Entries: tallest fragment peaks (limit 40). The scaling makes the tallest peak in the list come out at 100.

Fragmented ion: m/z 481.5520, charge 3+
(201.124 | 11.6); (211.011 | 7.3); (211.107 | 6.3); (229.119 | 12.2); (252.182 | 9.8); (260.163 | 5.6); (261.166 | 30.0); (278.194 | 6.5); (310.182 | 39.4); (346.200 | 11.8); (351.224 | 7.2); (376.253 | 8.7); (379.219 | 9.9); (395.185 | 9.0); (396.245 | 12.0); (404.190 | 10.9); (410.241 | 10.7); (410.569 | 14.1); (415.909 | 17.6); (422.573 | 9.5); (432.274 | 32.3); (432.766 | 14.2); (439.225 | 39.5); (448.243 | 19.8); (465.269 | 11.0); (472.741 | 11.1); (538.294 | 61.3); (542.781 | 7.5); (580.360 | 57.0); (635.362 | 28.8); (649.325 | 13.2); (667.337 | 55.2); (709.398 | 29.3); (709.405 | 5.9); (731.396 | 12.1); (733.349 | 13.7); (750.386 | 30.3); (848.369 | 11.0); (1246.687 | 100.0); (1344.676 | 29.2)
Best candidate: R[Label:13C(6)]S[Phospho]FS[Phospho]K[Label:2H(4)]EVEER[Label:13C(6)] (prob. 0.99)
PTMs: a heavy SILAC label on R1, phosphorylation on S2, phosphorylation on S4, a SILAC label on K5 and a heavy SILAC label on R10 | Calculated mass: 1441.6344 Da | Mass error: -0.2 ppm | Backbone bonds with an ion: 4 of 9 | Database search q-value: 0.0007 | Taxon: Homo sapiens | Order not fixed by the main ion series: R1-K5, E9-R10
Annotated peaks: y3-H2O²⁺ 211.107 | y2 310.182 | b3-H3PO4 379.219 | b6-H3PO4²⁺ 404.190 | y3 439.225 | y4 538.294 | y5-H2O 649.325 | y5 667.337

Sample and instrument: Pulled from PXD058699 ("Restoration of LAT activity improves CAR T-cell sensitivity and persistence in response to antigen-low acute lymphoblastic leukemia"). The sample was sourced from Homo sapiens. The proteins underwent trypsin digestion. The spectra were recorded on Q Exactive HF-X. The peak lists were processed by MaxQuant, which moves fragments of known charge to their 1+ m/z.